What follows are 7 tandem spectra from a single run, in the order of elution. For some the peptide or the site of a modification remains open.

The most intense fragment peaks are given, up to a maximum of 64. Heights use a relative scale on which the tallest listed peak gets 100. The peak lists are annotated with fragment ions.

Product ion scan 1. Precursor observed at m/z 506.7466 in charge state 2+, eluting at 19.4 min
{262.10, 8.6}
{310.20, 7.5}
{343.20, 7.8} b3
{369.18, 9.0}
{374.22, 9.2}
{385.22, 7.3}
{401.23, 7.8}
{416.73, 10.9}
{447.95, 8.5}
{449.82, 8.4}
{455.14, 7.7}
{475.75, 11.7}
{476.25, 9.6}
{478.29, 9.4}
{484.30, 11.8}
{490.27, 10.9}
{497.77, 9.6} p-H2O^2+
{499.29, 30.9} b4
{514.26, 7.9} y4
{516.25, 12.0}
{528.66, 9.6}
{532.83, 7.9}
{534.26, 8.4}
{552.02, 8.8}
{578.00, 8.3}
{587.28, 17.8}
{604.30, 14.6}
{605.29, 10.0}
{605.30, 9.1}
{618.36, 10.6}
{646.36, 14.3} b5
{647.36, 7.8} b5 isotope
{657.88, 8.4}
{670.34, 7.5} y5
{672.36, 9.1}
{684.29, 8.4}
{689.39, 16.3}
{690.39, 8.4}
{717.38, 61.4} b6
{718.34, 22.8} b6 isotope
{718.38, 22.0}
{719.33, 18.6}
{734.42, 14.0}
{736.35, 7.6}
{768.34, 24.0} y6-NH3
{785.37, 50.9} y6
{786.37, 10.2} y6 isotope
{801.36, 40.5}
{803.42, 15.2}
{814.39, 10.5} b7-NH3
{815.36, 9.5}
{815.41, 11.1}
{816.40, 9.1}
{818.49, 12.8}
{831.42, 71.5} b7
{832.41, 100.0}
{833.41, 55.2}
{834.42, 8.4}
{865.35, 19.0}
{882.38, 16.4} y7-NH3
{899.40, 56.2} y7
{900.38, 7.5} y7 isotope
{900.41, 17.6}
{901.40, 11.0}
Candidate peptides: {"LNDRFANY": 0.99}
Mods: none

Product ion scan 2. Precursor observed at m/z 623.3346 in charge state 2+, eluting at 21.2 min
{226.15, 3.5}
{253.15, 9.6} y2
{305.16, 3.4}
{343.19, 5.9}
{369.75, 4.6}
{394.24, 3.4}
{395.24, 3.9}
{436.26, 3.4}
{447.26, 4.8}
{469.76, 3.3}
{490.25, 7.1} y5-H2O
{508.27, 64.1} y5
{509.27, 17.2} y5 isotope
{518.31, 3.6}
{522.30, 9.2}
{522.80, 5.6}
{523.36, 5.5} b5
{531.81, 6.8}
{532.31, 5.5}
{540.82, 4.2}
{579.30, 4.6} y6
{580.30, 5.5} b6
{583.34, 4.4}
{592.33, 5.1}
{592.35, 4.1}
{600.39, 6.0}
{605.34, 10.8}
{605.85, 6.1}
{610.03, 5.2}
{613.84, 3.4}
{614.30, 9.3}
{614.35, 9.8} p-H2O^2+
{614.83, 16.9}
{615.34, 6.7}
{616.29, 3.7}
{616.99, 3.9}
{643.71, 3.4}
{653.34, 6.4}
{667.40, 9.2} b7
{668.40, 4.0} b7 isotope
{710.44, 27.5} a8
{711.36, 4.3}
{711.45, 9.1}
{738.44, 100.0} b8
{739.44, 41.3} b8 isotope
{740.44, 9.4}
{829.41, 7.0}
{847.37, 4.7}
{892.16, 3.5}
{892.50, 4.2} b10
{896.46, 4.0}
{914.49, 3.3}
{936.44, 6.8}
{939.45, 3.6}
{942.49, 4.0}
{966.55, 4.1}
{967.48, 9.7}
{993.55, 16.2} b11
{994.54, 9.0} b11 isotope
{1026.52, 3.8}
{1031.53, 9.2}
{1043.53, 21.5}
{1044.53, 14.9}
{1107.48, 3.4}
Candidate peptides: {"VRAPVGSAPGTSF": 0.99}
Mods: none; Protein match: Phytanoyl-CoA dioxygenase domain-containing protein 1 (PHYHD1, Q5SRE7)

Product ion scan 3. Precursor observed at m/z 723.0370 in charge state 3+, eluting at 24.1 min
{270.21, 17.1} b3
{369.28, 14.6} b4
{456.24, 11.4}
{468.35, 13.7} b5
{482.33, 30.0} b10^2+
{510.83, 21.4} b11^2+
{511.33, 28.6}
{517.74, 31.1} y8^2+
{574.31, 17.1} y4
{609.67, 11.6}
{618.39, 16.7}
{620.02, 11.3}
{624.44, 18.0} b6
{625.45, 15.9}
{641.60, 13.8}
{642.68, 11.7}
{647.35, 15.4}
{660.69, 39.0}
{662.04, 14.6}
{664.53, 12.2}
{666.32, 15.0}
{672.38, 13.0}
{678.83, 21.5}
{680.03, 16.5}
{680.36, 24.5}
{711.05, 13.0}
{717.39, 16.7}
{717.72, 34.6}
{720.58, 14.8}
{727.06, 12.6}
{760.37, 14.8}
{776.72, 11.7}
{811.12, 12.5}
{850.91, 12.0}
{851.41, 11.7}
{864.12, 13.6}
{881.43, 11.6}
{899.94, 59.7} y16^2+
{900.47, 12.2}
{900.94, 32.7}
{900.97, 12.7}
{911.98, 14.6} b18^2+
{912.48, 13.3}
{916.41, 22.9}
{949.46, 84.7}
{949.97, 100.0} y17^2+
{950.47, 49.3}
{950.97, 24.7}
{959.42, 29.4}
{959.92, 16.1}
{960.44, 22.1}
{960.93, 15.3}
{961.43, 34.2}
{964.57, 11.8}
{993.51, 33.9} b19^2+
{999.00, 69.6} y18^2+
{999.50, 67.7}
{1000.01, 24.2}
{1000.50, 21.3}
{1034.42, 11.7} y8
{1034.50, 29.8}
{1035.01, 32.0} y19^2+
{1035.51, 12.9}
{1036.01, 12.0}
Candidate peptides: {"VAVVVRPGNAGLTDDEKTYY": 0.99}
Mods: none; Protein match: Enolase-phosphatase E1 (ENOPH1, Q9UHY7)

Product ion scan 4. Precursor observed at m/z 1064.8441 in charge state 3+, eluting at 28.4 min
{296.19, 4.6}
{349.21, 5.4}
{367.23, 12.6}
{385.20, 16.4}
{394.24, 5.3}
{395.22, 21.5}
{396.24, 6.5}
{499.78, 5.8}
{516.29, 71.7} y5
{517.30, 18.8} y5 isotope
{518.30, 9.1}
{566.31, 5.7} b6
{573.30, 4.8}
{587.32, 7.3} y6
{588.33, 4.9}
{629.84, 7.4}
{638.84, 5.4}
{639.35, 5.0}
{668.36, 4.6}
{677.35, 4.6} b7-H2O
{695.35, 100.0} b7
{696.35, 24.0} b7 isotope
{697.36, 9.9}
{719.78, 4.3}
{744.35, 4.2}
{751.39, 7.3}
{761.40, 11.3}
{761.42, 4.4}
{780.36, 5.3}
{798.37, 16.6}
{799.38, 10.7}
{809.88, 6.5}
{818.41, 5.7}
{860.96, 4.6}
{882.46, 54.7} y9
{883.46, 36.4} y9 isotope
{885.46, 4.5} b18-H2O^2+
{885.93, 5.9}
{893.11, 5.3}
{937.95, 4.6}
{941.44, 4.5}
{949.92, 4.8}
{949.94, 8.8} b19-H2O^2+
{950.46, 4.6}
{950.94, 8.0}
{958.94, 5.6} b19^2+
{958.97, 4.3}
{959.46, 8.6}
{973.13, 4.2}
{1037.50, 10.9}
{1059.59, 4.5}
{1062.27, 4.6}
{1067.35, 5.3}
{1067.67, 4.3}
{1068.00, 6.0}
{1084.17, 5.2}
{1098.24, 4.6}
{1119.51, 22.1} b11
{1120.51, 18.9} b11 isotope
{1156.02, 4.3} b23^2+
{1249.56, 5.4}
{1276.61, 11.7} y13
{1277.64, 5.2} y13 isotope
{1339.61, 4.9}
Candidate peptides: {"ATQPPAEPPTEPPAQSSTEPPAEPPTAPSAEL": 0.60}

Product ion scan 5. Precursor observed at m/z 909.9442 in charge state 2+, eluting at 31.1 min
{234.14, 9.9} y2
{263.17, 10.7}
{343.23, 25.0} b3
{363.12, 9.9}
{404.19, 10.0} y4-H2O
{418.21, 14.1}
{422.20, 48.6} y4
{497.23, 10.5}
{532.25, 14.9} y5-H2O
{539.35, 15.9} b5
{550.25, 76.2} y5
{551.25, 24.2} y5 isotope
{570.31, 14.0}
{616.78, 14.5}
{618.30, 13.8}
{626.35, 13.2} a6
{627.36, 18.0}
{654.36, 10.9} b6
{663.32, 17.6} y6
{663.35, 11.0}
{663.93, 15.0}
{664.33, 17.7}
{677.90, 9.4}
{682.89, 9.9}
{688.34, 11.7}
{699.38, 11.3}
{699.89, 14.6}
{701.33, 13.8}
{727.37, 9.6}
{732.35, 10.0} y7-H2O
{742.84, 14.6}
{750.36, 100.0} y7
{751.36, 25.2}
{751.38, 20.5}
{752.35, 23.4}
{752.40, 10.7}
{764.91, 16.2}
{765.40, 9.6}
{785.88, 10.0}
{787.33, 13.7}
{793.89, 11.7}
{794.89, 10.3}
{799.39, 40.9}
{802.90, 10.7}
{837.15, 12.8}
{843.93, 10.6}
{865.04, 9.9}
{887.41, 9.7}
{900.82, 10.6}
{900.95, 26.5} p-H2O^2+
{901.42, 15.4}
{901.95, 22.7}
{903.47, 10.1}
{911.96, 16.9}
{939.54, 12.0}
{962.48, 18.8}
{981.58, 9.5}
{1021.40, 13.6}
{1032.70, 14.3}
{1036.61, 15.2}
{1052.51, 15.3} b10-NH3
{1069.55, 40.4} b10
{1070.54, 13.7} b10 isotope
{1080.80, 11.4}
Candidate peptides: {"TLQPVDNSTISLQMGTN": 0.99}
Mods: none; Protein match: Calponin-3 (CNN3, Q15417)

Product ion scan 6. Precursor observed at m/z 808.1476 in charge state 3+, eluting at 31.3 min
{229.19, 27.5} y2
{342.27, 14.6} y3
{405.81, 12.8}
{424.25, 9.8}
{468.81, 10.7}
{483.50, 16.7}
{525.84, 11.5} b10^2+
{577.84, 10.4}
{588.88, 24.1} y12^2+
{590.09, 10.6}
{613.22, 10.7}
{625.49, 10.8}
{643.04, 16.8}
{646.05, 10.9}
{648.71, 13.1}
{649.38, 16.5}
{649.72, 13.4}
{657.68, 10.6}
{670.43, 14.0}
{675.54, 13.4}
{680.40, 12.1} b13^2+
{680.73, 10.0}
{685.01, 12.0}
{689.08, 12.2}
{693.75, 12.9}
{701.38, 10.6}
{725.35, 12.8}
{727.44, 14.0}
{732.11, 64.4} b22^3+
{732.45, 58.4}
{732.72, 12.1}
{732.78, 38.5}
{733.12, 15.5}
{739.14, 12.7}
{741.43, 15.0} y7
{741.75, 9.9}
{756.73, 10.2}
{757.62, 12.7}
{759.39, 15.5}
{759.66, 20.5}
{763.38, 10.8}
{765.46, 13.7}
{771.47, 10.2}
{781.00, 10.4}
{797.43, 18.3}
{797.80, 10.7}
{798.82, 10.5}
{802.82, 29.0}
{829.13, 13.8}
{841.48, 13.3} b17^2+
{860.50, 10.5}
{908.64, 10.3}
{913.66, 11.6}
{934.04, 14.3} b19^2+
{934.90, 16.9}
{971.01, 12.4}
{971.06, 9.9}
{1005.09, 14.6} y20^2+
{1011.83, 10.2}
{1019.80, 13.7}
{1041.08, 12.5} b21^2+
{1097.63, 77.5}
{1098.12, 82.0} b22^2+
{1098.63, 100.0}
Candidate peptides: {"KGLDPARVNVPVIGGHAGKTIIPL": 0.90}
Mods: none; Protein match: Malate dehydrogenase, mitochondrial (MDH2, P40926)

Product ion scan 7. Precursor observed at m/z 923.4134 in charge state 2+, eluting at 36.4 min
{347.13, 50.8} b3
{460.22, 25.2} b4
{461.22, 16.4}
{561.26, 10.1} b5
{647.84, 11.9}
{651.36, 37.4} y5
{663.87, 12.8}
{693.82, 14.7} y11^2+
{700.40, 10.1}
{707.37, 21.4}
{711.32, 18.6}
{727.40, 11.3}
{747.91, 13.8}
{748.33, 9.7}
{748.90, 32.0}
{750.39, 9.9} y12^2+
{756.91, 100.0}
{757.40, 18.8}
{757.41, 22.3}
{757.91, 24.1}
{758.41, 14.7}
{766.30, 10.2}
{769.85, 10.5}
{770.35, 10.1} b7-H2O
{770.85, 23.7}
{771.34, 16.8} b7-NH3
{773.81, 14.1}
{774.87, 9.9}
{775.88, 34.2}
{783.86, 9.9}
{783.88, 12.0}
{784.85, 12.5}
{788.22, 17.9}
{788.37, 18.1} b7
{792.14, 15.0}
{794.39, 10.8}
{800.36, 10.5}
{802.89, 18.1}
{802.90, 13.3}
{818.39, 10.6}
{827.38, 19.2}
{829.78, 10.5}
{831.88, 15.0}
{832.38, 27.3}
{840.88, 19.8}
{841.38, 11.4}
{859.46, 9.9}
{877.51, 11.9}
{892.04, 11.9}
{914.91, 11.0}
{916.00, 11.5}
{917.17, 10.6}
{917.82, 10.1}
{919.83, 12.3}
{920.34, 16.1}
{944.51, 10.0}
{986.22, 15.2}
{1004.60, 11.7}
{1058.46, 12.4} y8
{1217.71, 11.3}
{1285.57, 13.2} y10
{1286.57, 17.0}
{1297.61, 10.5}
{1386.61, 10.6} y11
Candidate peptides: {"NCEITNLEDYRESIF": 0.95}
Mods: none; Protein match: Acidic leucine-rich nuclear phosphoprotein 32 family member E (ANP32E, Q9BTT0)

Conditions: The sample analysed here came from Homo sapiens. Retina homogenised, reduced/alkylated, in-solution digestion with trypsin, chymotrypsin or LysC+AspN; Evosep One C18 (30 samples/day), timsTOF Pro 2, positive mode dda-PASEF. The sample: material: neural retina; clinical group: healthy (no visual impairment). The protease here was chymotrypsin. Instrument for these spectra: timsTOF Pro 2. Fragment m/z values are accurate only to about 0.5.